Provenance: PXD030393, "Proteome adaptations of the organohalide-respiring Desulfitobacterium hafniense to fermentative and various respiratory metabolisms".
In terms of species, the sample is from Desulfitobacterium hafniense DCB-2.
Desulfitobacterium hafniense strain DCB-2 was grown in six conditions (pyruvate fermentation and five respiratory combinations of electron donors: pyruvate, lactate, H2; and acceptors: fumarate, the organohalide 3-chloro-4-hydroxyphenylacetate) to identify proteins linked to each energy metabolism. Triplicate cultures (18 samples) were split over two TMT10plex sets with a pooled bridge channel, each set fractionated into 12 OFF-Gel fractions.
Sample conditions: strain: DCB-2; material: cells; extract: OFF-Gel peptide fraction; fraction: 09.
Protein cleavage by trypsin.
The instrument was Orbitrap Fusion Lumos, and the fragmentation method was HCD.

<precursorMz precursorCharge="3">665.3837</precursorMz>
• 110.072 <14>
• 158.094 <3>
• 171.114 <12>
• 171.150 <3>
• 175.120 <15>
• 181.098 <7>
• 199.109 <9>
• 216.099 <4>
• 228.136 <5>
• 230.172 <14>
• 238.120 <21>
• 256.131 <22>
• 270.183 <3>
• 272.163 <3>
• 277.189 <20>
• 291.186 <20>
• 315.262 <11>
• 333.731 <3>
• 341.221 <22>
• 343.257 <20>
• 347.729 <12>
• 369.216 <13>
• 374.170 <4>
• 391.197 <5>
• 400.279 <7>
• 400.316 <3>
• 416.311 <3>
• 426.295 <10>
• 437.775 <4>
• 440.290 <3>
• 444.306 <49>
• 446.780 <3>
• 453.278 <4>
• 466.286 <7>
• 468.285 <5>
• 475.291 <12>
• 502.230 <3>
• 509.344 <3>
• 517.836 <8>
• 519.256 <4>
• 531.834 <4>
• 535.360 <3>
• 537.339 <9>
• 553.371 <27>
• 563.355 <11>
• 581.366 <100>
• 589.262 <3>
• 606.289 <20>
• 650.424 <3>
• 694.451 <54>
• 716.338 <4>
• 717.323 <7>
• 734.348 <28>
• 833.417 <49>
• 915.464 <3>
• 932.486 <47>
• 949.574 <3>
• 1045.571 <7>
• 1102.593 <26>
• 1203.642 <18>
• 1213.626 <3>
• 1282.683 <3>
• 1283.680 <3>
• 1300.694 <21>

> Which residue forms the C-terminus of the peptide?
Arginine (R).

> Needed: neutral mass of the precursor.
Mass (neutral) 1993.129 Da, computed as (m/z − 1.00728) × 3.

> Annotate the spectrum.
175.12 = y1 | 391.20 = y3 | 519.26 = y4 | 606.29 = y5 | 734.35 = y6 | 833.42 = y7 | 932.49 = y8 | 1045.57 = y9 | 1102.59 = y10 | 1203.64 = y11 | 1300.69 = y12 | 343.26 = b1 | 444.31 = b2 | 581.37 = b3 | 291.19 = b3(2+) | 694.45 = b4 | 347.73 = b4(2+) | 446.78 = b6(2+) | 949.57 = b7 | 475.29 = b7(2+) | 531.83 = b8(2+) | 158.09 = y1-NH3 | 374.17 = y3-NH3 | 502.23 = y4-NH3 | 589.26 = y5-NH3 | 716.34 = y6-H2O | 717.32 = y6-NH3 | 915.46 = y8-NH3 | 1282.68 = y12-H2O | 1283.68 = y12-NH3 | 426.30 = b2-H2O | 563.36 = b3-H2O | 437.78 = b6-H2O(2+) | 466.29 = b7-H2O(2+) | 315.26 = a1 | 416.31 = a2 | 553.37 = a3 | 171.11 = int. GI | 181.10 = int. PT-H2O | 199.11 = int. PT | 216.10 = int. QS | 228.14 = int. VQ | 238.12 = int. PTG-H2O | 256.13 = int. PTG | 270.18 = int. GIV | 272.16 = int. TGI | 369.22 = int. LPTG | 440.29 = int. IVVQ | 468.29 = int. PTGIV | 110.07 = Imm-H | 230.17 = intact tag

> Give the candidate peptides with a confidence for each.
(+229.16)-ITHLPTGIVVQSQSER
Assignment confidence: secure

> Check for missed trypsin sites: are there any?
The peptide contains none.

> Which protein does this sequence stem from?
Peptide chain release factor 2 (prfB, B8FYY9), residues 262 to 277.

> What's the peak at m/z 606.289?
That peak, m/z 606.289, is y5: the last 5 residues (SQSER), charge 1+.